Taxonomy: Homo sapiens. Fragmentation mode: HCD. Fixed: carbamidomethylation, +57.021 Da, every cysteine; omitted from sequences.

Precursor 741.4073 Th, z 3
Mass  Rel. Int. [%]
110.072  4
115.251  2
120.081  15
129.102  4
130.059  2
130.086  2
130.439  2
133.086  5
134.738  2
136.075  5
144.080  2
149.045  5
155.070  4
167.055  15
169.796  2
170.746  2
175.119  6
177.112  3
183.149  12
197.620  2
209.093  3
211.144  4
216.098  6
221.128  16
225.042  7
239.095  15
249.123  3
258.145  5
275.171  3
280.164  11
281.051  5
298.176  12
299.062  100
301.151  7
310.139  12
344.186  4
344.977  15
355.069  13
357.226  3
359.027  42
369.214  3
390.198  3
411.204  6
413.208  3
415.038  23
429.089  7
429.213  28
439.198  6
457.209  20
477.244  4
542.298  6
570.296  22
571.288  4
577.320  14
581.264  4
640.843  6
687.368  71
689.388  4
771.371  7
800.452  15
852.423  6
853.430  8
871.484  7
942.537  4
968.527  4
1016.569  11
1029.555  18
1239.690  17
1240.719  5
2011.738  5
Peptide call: (pyro)-QPTFINSVLPISAALPSLDQK (prob. 0.99)
Modifications: cyclisation to pyroglutamate on the N-terminus
Monoisotopic mass: 2221.1994 Da
Precursor error: +0.3 ppm
Share of listed intensity explained: 43%
Bonds covered: 13 of 20
From protein: Acetylcholinesterase collagenic tail peptide (COLQ, Q9Y215)
Residues: 23-43
Order not shown by the fragments: Q1-P2, N6-S7, V8-L9, P10-I11, P16-L18, Q20-K21
What each peak is: 120.08 (imm(F)), 129.10 (y1-18), 130.09 (y1-17), 209.09 (b2), 258.15 (y2-17), 275.17 (y2), 280.16 (internal PIS-18), 298.18 (internal PIS), 301.15 (internal NSV), 310.14 (b3), 344.19 (y6^2), 369.21 (internal PISA), 390.20 (y3), 429.21 (a4), 439.20 (b4-18), 457.21 (b4), 542.30 (a5), 570.30 (b5), 687.37 (y6), 771.37 (b7), 800.45 (y7), 852.42 (b8-18), 871.48 (y8), 942.54 (y9), 1029.56 (y10), 1239.69 (y12)